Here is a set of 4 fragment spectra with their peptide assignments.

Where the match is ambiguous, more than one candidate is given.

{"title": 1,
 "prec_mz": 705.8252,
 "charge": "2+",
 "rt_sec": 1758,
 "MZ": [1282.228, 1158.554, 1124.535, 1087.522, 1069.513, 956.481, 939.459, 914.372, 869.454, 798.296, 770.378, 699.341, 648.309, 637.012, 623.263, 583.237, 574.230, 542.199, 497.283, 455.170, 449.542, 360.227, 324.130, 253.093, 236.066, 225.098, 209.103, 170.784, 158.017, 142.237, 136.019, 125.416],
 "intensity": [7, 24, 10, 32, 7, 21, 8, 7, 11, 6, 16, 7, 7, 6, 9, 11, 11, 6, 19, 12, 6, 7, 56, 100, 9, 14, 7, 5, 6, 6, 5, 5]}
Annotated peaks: 360.23 = y(3), 497.28 = y(4), 699.34 = y(6), 770.38 = y(7), 869.45 = y(8), 956.48 = y(9), 1087.52 = y(10), 1158.55 = y(11), 648.31 = y(12)(2+), 253.09 = b(2), 324.13 = b(3), 455.17 = b(4), 542.20 = b(5), 914.37 = b(9), 583.24 = b(11)(2+), 939.46 = y(9)-NH3, 1069.51 = y(10)-H2O, 623.26 = b(6)-H2O, 574.23 = b(11)-H2O(2+), 225.10 = a(2), 209.10 = int. HA
Candidates, best first:
- DHAMSVASDHNVK (confidence 0.99)
Precursor error: +0.1 ppm
Bonds covered: 10 of 12
Organism: Homo sapiens
Observed mass: 1409.636 Da
Termini: one end was not made by the enzyme

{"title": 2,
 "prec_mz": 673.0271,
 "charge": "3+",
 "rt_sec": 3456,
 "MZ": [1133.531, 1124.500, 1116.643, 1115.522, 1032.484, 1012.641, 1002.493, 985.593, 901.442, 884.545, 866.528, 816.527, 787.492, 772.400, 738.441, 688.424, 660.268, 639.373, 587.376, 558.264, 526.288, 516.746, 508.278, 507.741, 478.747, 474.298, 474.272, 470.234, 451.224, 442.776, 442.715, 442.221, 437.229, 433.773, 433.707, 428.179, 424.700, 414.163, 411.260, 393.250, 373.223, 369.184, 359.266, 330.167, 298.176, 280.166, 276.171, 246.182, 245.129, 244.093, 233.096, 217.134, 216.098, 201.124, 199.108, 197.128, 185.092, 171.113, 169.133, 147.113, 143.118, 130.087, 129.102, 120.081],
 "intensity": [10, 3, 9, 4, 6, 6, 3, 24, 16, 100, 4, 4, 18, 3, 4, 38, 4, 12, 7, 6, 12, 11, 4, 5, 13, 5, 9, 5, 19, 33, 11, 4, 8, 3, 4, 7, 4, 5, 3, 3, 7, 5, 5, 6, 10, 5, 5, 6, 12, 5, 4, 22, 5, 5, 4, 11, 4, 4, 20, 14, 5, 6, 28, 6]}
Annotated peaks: 147.11 = y(1), 246.18 = y(2), 359.27 = y(3), 474.30 = y(4), 587.38 = y(5), 688.42 = y(6), 787.49 = y(7), 884.55 = y(8), 442.78 = y(8)(2+), 985.59 = y(9), 1116.64 = y(10), 245.13 = b(2), 373.22 = b(3), 474.27 = b(4), 772.40 = b(7), 901.44 = b(8), 451.22 = b(8)(2+), 1032.48 = b(9), 516.75 = b(9)(2+), 1133.53 = b(10), 129.10 = y(1)-H2O, 130.09 = y(1)-NH3, 866.53 = y(8)-H2O, 433.77 = y(8)-H2O(2+), 442.22 = b(8)-H2O(2+), 442.72 = b(8)-NH3(2+), 507.74 = b(9)-H2O(2+), 1115.52 = b(10)-H2O, 558.26 = b(10)-H2O(2+), 217.13 = a(2), 169.13 = int. PV-CO, 171.11 = int. TP-CO, 185.09 = int. PS, 197.13 = int. PV, 199.11 = int. TP, 201.12 = int. VT, 216.10 = int. NE-CO, 233.10 = int. MT, 244.09 = int. NE, 276.17 = int. FK, 280.17 = int. TPV-H2O, 298.18 = int. TPV, 330.17 = int. TID, 411.26 = int. PVTI, 428.18 = int. PSNE, 526.29 = int. PVTID, 639.37 = int. PVTIDL, 660.27 = int. PSNEMT, 120.08 = Imm-F
Candidates, best first:
- PFKTPSNEMTPVTIDLVK (confidence 0.99)
Precursor error: -0.3 ppm
Bonds covered: 14 of 17
Organism: Homo sapiens
Observed mass: 2016.059 Da
Termini: one end was not made by the enzyme

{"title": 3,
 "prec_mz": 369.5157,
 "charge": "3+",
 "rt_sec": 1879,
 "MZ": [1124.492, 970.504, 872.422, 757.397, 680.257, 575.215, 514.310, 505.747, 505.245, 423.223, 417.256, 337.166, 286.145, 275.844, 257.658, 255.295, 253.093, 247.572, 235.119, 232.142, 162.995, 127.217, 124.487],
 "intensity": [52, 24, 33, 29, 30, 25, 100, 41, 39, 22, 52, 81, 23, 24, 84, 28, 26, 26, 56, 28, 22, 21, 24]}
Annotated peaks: 232.14 = y(2), 417.26 = y(4), 514.31 = y(5), 257.66 = y(5)(2+), 757.40 = y(7), 872.42 = y(8), 505.25 = y(9)(2+), 337.17 = y(9)(3+), 235.12 = b(2), 253.09 = int. HD, 505.75 = y(9)(2+) iso1
Candidates, best first:
- PHDNEPGKGR (confidence 0.99)
Precursor error: -1.1 ppm
Bonds covered: 6 of 9
Organism: Homo sapiens
Observed mass: 1105.525 Da
Termini: one end was not made by the enzyme

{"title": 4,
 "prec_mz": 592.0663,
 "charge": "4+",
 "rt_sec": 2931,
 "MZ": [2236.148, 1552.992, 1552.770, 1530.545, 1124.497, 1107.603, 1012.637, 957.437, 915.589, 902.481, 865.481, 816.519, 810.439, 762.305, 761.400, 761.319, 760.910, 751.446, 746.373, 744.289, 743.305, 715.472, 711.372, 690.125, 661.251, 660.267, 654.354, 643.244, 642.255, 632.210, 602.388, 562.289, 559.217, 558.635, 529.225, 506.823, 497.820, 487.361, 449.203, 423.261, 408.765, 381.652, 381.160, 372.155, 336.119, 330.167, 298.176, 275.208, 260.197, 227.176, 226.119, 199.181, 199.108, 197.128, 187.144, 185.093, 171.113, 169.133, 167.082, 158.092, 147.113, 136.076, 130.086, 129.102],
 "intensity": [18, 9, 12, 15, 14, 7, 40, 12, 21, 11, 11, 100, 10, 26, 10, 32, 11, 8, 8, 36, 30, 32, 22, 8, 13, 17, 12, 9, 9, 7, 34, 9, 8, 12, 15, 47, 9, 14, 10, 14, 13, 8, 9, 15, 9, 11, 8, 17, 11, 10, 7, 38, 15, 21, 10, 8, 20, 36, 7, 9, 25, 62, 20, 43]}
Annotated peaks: 147.11 = y(1), 260.20 = y(2), 423.26 = y(3), 751.45 = y(6), 865.48 = y(7), 654.35 = y(11)(2+), 711.37 = y(12)(2+), 760.91 = y(13)(2+), 810.44 = y(14)(2+), 902.48 = y(16)(2+), 227.18 = b(2), 562.29 = b(5), 746.37 = b(7), 129.10 = y(1)-H2O, 130.09 = y(1)-NH3, 199.18 = a(2), 336.12 = int. N[Deamidated]GY, 449.20 = int. IN[Deamidated]GY, 136.08 = Imm-Y
Candidates, best first:
- LIN[Deamidated]GYPSVVNAENKNTQVYLK (confidence 0.90)
Precursor error: +1.5 ppm
Bonds covered: 11 of 20
Organism: Homo sapiens
Observed mass: 2364.236 Da

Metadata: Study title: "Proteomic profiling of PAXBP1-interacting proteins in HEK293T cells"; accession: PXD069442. The sample was obtained from Homo sapiens. Recorded for this sample: strain: HEK293T; material: cells; extract: in-gel tryptic digest of gel slices. Digestion protease: trypsin. MS2 spectra: HCD, acquired on Orbitrap Fusion.